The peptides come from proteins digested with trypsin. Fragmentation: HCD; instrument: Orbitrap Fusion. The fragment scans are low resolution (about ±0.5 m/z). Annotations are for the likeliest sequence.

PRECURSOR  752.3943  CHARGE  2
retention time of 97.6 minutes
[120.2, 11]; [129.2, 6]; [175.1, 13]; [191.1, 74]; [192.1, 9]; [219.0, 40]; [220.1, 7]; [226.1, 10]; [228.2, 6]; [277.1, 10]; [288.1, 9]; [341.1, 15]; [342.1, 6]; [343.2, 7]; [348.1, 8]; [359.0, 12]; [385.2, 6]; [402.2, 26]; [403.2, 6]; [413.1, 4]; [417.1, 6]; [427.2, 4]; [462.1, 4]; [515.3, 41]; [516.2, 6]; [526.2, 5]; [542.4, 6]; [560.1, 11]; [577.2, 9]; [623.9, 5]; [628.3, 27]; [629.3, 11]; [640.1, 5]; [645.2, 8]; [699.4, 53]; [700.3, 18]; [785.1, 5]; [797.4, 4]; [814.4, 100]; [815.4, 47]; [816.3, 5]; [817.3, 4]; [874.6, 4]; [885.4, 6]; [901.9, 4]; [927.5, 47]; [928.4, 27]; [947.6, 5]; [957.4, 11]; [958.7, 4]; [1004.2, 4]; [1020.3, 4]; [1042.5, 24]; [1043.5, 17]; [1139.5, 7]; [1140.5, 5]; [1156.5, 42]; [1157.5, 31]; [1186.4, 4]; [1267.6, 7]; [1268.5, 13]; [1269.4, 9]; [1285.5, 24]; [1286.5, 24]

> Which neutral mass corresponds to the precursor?
Neutral mass: 1502.774 Da; formula: (m/z − 1.00728) × 2.

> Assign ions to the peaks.
y1 175.1, y2 288.1, y3 402.2, y4 515.3, y5 628.3, y6 699.4, y7 814.4, y8 927.5, y9 1042.5, y10 1156.5, y11 1285.5, b2 219.0, b3 348.1, b4 462.1, b5 577.2, y3-NH3 385.2, y7-NH3 797.4, y10-NH3 1139.5, y11-H2O 1267.6, y11-NH3 1268.5, b5-NH3 560.1, a2 191.1, immonium F 120.2, y3 isotope 403.2, y4 isotope 516.2, y5 isotope 629.3, y6 isotope 700.3, y7 isotope 815.4, y8 isotope 928.4, y9 isotope 1043.5, y10-NH3 isotope 1140.5, y10 isotope 1157.5, y11-NH3 isotope 1269.4, y11 isotope 1286.5

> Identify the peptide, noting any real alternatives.
- AFENDIDALLNLR (99%)

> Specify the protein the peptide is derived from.
Propionyl-CoA carboxylase beta chain, mitochondrial (pccb.L, Q6P7H8), residues 262 to 274 (shared; other genes: 2).

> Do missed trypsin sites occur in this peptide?
Missed sites: 0.

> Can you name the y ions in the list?
y1, y2, y3, y4, y5, y6, y7, y8, y9, y10 and y11.

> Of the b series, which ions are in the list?
b2, b3, b4 and b5.